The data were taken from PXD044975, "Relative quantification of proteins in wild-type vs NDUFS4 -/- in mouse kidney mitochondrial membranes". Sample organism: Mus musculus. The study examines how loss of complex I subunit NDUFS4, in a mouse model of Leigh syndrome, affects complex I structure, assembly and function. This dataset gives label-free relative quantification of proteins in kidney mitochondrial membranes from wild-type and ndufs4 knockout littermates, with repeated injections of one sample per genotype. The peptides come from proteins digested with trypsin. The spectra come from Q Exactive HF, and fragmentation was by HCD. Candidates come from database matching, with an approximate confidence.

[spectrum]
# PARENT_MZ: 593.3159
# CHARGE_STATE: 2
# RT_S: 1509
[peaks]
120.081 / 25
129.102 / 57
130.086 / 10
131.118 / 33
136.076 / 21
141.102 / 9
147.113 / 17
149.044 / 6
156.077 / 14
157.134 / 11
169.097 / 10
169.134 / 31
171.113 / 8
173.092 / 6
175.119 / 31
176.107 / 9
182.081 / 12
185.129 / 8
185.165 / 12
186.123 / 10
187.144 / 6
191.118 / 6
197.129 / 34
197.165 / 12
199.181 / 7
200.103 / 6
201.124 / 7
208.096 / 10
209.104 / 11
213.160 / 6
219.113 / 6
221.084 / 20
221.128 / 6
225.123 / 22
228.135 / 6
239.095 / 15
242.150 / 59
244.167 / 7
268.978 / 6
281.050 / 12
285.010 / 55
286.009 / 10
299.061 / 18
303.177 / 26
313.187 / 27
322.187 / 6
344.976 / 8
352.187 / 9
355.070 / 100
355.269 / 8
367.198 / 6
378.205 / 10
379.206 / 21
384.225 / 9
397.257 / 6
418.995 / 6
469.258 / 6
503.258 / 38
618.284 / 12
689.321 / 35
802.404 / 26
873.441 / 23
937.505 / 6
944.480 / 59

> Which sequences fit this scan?
LQAAIADAEQR
Probability correct: 0.99
Not ruled out: nothing close

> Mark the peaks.
175.119 → y1
225.123 → b2-NH3
242.150 → b2
303.177 → y2
313.187 → b3
367.198 → b4-NH3
384.225 → b4
503.258 → y4
618.284 → y5
689.321 → y6
802.404 → y7
873.441 → y8
944.480 → y9

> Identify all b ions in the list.
b2, b3 and b4.

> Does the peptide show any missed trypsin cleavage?
Zero missed sites.